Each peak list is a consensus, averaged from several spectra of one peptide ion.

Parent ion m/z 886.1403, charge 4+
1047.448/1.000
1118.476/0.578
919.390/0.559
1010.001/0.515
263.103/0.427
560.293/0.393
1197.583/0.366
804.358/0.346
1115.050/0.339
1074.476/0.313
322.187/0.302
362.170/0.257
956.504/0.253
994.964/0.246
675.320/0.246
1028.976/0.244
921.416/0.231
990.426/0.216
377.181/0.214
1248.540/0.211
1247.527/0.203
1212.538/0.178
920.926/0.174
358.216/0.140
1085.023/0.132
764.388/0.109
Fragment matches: y2 at 322.187, y4 at 560.293, y5 at 675.320, y6 at 804.358, y7 at 919.390, y8 at 990.426, y9 at 1047.448, y10 at 1118.476, y11 at 1247.527, b3 at 358.216, b16++ at 920.926, b18++ at 1074.476, b20++ at 1212.538, b16++ 13C at 921.416, y11 13C at 1248.540
Sequences that fit: {"LLMLEDGHC[+57.0215]LRDQAMGFC[+57.0215]FEAGADEDTHFR": "90%"}
Matched intensity: 62%
From protein: DNA-binding transcriptional dual regulator OxyR (oxyR, P0ACQ4)
Position in protein: 191-220
Taxon: Escherichia coli

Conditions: The sample comes from Escherichia coli. The fragmentation method was HCD.